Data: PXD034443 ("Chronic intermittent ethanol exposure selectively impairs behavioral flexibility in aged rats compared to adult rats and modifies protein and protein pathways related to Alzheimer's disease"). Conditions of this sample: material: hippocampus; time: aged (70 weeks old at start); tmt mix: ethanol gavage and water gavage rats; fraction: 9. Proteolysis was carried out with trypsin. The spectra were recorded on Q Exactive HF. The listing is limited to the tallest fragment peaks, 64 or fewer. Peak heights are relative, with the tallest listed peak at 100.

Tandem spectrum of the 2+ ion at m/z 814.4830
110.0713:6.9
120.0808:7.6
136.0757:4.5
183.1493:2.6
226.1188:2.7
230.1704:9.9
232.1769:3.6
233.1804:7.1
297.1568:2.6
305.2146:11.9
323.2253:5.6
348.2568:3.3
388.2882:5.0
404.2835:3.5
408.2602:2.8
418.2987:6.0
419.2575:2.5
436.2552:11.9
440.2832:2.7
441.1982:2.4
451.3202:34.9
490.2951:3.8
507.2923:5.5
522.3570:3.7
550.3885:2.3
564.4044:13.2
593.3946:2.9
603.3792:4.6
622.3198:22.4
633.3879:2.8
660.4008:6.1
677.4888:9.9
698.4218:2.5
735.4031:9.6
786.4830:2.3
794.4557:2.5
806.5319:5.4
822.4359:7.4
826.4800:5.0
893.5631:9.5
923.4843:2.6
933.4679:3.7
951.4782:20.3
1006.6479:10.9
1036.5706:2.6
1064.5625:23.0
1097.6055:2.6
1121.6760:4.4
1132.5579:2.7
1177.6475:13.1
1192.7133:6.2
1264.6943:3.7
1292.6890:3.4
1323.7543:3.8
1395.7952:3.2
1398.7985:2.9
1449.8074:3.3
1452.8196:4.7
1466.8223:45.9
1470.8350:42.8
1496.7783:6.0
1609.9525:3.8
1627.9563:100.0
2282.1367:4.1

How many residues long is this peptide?
9 amino acid residues.

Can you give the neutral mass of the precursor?
With 1.00728 as the proton mass, (m/z − 1.00728) × 2 = 1626.951 Da.

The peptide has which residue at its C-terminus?
It is lysine (K).

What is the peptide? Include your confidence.
(tmtpro)-MADLSELLK(tmtpro)
P(correct): 99%

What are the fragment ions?
305.21 (whole tag) | 408.26 (a_1) | 436.26 (b_1) | 451.32 (y_1) | 507.29 (b_2) | 564.40 (y_2) | 622.32 (b_3) | 677.49 (y_3) | 735.40 (b_4) | 806.53 (y_4) | 822.44 (b_5) | 893.56 (y_5) | 923.48 (a_6) | 933.47 (b_6-H2O) | 951.48 (b_6) | 1006.65 (y_6) | 1036.57 (a_7) | 1064.56 (b_7) | 1121.68 (y_7) | 1177.65 (b_8) | 1192.71 (y_8) | 1627.96 (precursor)

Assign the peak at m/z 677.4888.
The signal at m/z 677.4888 is annotated y_3: the last 3 residues (LLK), charge 1+.